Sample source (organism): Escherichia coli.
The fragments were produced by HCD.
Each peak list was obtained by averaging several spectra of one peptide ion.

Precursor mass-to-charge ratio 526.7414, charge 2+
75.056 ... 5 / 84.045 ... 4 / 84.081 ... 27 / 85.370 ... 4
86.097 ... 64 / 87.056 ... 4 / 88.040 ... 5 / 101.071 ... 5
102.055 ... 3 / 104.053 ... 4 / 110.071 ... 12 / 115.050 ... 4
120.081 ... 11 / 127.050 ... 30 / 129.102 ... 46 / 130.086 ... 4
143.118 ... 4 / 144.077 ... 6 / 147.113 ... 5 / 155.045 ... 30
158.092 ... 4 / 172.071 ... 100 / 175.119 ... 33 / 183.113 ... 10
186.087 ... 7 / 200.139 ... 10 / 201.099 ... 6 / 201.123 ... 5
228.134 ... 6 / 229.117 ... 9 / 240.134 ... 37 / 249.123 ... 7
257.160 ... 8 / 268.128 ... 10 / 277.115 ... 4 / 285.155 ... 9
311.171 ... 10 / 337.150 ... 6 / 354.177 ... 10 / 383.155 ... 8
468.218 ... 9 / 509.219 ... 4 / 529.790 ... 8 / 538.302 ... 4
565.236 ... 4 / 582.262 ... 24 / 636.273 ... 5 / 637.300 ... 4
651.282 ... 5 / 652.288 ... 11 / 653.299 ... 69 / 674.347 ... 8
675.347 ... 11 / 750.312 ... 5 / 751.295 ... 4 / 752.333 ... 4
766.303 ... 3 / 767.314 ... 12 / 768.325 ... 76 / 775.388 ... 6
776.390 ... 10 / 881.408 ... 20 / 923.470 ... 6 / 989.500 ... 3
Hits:
1) GNLDANNY[+15.9949]R: medium, 75%
2) GNIDANNY[+15.9949]R: very low, 20%
Interpreted peaks under the best match: 172.07 -> b2; 768.33 -> y6; 653.30 -> y5; 86.10 -> immonium L/I; 175.12 -> y1; 155.05 -> b2-NH3; 582.26 -> y4; 881.41 -> y7; 354.18 -> y2; 200.14 -> int. NL-CO; 268.13 -> b3-NH3; 468.22 -> y3; 285.16 -> b3; 229.12 -> int. LD; 383.16 -> b4-NH3; 257.16 -> a3; 186.09 -> int. AN; 337.15 -> y2-NH3; 144.08 -> a2; 228.13 -> int. NL; 201.12 -> int. LD-CO; 750.31 -> y6-H2O; 636.27 -> y5-NH3; 88.04 -> immonium D; 565.24 -> y4-NH3; 158.09 -> y1-NH3; 751.30 -> y6-NH3; 87.06 -> immonium N